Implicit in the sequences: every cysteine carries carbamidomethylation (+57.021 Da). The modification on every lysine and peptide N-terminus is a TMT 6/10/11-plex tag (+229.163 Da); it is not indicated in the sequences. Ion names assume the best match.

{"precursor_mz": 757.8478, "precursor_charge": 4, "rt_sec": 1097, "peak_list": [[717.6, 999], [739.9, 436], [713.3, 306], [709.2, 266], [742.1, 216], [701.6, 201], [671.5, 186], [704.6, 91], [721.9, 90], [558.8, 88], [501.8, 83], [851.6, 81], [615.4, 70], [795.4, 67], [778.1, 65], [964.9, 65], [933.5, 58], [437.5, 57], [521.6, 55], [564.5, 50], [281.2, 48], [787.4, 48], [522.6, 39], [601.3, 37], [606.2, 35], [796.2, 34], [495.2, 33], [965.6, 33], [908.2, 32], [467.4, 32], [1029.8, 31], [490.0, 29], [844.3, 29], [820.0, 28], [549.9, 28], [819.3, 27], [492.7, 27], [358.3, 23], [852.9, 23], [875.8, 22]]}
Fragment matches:
671.5  y9(2+)
778.1  y11(2+) +NV
851.6  y12(2+) +M[+15.9949]
908.2  y13(2+) +L
964.9  y14(2+) +N
1029.8  y15(2+) +E
358.3  b1 +Q
495.2  b2 +H
437.5  b6-98(2+)
501.8  b7-98(2+)
558.8  b8-98(2+)
615.4  b9-98(2+)
795.4  b12-98(2+)
467.4  a2
First choice: QHS[+79.9663]GDHENLM[+15.9949]NVPSDKEM[+15.9949]FSR
Confidence: confident, 99%
Alternative assignments: none found
Monoisotopic mass: 3027.3622 Da
Error: -0.0 ppm
Backbone bonds with an ion: 8 of 20
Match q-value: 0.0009
Species: Homo sapiens
Observed mass: 3027.362 Da

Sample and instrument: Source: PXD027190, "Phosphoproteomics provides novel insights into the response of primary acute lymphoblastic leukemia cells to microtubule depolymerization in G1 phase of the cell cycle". Source species: Homo sapiens. The study asks which protein expression and phosphorylation changes follow microtubule depolymerization by vincristine in G1-phase primary acute lymphoblastic leukemia cells. Elutriated G1 cells were treated with vehicle or vincristine for 12 h, with or without palbociclib pretreatment to block death induction, in biological triplicate and measured by TMT-multiplexed phosphoproteomics and total proteomics. Conditions of this sample: strain: ALL-5 primary acute lymphoblastic leukemia cells; material: cells (G1 phase, elutriated); health: acute lymphoblastic leukemia; medium: Iscove's Modified Dulbecco's Medium with supplements; extract: phosphopeptide enriched (TiO2 and Fe-NTA). Digested with trypsin. MS instrument: Orbitrap Fusion Lumos. Fragment m/z values are accurate only to about 0.5.